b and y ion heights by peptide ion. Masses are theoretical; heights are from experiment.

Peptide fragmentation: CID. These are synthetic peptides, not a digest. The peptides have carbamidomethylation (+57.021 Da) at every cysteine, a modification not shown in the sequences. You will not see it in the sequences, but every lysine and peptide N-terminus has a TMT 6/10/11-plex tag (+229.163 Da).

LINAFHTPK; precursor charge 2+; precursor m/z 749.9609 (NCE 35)
[343.2543 14] = b1 | [376.2757 29] = y1 | [456.3383 13] = b2
[463.2765 1] = b6++ | [465.2740 4] = y6++ | [473.3285 100] = y2
[513.8004 3] = b7++ | [522.2954 4] = y7++ | [562.3267 2] = b8++
[570.3813 19] = b3 | [574.3762 26] = y3 | [578.8375 4] = y8++
[641.4184 28] = b4 | [711.4351 27] = y4 | [788.4868 32] = b5
[858.5035 14] = y5 | [925.5457 37] = b6 | [929.5406 10] = y6
[1026.5934 47] = b7 | [1043.5835 18] = y7 | [1123.6461 4] = b8
[1156.6676 12] = y8

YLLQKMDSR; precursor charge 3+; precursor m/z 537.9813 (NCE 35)
[175.1190 1] = y1 | [262.1510 42] = y2 | [393.2336 1] = b1
[506.3176 2] = b2 | [552.8627 2] = b5++ | [553.8131 2] = y7++
[610.3552 2] = y8++ | [618.3829 4] = b6++ | [619.4017 2] = b3
[675.8964 100] = b7++ | [719.4124 3] = b8++

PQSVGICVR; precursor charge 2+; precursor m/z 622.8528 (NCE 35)
[175.1190 3] = y1 | [274.1874 8] = y2 | [327.2230 2] = b1
[352.1996 2] = y6++ | [434.2180 15] = y3 | [455.2816 38] = b2
[459.7449 6] = y8++ | [542.3136 45] = b3 | [547.3021 10] = y4
[604.3235 65] = y5 | [641.3820 53] = b4 | [698.4034 77] = b5
[703.3920 37] = y6 | [790.4240 52] = y7 | [811.4875 100] = b6
[918.4825 21] = y8 | [971.5182 76] = b7 | [1070.5865 45] = b8

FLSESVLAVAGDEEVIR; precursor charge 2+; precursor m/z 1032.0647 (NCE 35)
[377.2386 24] = b1 | [387.2714 10] = y3 | [444.7247 3] = y8++
[490.3227 29] = b2 | [494.2589 3] = y9++ | [516.3140 16] = y4
[577.3547 17] = b3 | [645.3566 100] = y5 | [679.3698 3] = y13++
[706.3973 51] = b4 | [760.3835 6] = y6 | [793.4293 50] = b5
[817.4050 48] = y7 | [888.4421 72] = y8 | [892.4977 63] = b6
[987.5106 50] = y9 | [1005.5818 75] = b7 | [1058.5476 66] = y10
[1076.6189 76] = b8 | [1171.6317 78] = y11 | [1175.6874 54] = b9
[1246.7245 30] = b10 | [1270.7002 19] = y12 | [1303.7460 4] = b11
[1357.7322 61] = y13 | [1418.7728 43] = b12 | [1486.7748 14] = y14
[1547.8154 5] = b13 | [1573.8068 36] = y15 | [1676.8580 7] = b14
[1686.8909 20] = y16 | [1775.9265 2] = b15 | [1889.0105 11] = b16

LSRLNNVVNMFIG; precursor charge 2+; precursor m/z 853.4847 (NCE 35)
[430.2863 1] = b2 | [464.2823 1] = b6++ | [513.8165 3] = b7++
[563.3507 5] = b8++ | [581.2752 1] = y5 | [586.3874 2] = b3
[620.3722 35] = b9++ | [638.8452 1] = y11++ | [680.3436 1] = y6
[682.3612 1] = y12++ | [685.8924 53] = b10++ | [699.4715 1] = b4
[759.4266 100] = b11++ | [779.4120 3] = y7 | [813.5144 3] = b5
[815.9687 60] = b12++ | [927.5573 2] = b6 | [1026.6257 4] = b7
[1125.6942 8] = b8 | [1239.7371 3] = b9 | [1363.7151 2] = y12
[1370.7776 4] = b10 | [1517.8459 2] = b11

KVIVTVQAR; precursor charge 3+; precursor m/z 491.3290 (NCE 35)
[175.1190 16] = y1 | [246.1561 3] = y2 | [294.2177 43] = b1++
[343.7519 81] = b2++ | [374.2146 6] = y3 | [400.2939 100] = b3++
[443.2794 6] = y8++ | [449.8281 54] = b4++ | [473.2831 24] = y4
[500.3520 60] = b5++ | [549.8862 34] = b6++ | [574.3307 34] = y5
[587.4281 7] = b1 | [613.9155 90] = b7++ | [649.4340 30] = b8++
[673.3992 54] = y6 | [686.4965 4] = b2 | [786.4832 23] = y7
[799.5806 3] = b3 | [885.5516 16] = y8 | [898.6490 3] = b4
[999.6967 1] = b5 | [1098.7651 1] = b6

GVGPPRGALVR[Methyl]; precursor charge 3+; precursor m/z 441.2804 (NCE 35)
[189.1346 36] = y1 | [287.1917 13] = b1 | [288.2030 8] = y2
[343.2270 2] = y6++ | [386.2601 33] = b2 | [391.7534 7] = y7++
[397.2477 42] = b6++ | [401.2871 10] = y3 | [425.7585 31] = b7++
[443.2816 1] = b3 | [461.2770 12] = b8++ | [468.7905 10] = y9++
[472.3242 6] = y4 | [518.3247 60] = y10++ | [529.3456 41] = y5
[540.3343 7] = b4 | [567.3533 100] = b10++ | [637.3871 2] = b5
[921.5468 1] = b8 | [1034.6309 2] = b9 | [1035.6422 2] = y10